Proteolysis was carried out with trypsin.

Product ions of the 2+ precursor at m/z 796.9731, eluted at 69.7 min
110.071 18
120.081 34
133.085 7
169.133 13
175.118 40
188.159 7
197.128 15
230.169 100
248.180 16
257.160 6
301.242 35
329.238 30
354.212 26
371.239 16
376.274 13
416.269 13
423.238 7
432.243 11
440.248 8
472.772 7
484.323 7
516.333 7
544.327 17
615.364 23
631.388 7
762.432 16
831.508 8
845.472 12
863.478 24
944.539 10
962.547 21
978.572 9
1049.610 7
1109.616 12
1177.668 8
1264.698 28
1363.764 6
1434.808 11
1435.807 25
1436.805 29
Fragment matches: 175.118 y1 +R; 371.239 y3 +PV; 484.323 y4 +L; 631.388 y5 +F; 831.508 y7 +TV; 978.572 y8 +F; 1049.610 y9 +A; 1177.668 y10 +Q; 1264.698 y11 +S; 329.238 b1 +(+229.16)-V; 416.269 b2 +S; 544.327 b3 +Q; 615.364 b4 +A; 762.432 b5 +F; 863.478 b6 +T; 962.547 b7 +V; 1109.616 b8 +F; 257.160 y2-17; 354.212 y3-17; 845.472 b6-18; 944.539 b7-18; 301.242 a1; 516.333 a3; 169.133 int(PV-28); 197.128 int(PV); 120.081 immonium F; 230.169 tag ion
Peptide call: (+229.16)-VSQAFTVFLPVR, very strong, 99%
Mods: a TMT 6/10/11-plex tag on the N-terminus; Chemical formula: C73[13C]4H122N17[15N]O18; Precursor error: +1.7 ppm; Matched intensity: 77%; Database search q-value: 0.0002; Residues the ladder does not order: P10-V11